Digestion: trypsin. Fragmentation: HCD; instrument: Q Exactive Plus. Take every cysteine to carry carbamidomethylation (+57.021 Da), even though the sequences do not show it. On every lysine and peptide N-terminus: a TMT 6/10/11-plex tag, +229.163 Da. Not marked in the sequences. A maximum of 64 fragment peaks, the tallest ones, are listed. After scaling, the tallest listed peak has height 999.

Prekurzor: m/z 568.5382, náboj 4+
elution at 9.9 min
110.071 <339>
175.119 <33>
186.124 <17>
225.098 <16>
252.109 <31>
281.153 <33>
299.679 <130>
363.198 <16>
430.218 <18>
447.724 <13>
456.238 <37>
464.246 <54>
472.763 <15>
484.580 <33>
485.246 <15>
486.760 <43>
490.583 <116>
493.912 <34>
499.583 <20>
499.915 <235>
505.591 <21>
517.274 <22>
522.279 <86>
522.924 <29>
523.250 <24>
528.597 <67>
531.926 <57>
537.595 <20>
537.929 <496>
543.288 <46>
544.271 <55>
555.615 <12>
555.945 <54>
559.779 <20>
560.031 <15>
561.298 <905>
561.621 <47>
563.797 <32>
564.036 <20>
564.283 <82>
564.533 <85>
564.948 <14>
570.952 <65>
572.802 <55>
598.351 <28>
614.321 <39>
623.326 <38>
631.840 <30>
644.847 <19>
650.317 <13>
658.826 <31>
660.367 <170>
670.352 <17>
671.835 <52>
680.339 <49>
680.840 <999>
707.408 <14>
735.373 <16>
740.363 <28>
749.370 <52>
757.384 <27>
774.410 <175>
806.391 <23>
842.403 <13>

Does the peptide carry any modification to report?
No modifications to list.

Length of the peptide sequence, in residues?
The peptide has 18 residues.

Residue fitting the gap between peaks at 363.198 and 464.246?
Here the gap is 101.048, a match for threonine (T) with its residue mass of 101.048.

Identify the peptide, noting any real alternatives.
RPDCTLATTDHNVPTTSR - 0.99

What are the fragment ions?
imm. H	110.071
y_1	175.119
int(HN)	252.109
y_5(2+)	281.153
b_3(2+)	299.679
y_3	363.198
b_5(2+)	430.218
y_8-NH3(2+)	447.724
y_8(2+)	456.238
y_4	464.246
b_6(2+)	486.760
b_11(3+)	499.915
b_7(2+)	522.279
b_12(3+)	537.929
y_5-H2O	543.288
y_5-NH3	544.271
y_5	561.298
b_8-H2O(2+)	563.797
prec-H2O(4+)	564.036
b_13(3+)	570.952
b_8(2+)	572.802
b_3	598.351
b_9-H2O(2+)	614.321
b_9(2+)	623.326
y_12(2+)	650.317
y_6	660.367
b_10-H2O(2+)	671.835
b_10(2+)	680.840
b_11(2+)	749.370
y_14(2+)	757.384
y_7	774.410
b_12(2+)	806.391
b_5-NH3	842.403

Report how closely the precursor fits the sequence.
Theory gives m/z 568.5392; the error is then -1.7 ppm.

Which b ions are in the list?
b3, b5, b6, b7, b8, b9, b10, b11, b12 and b13.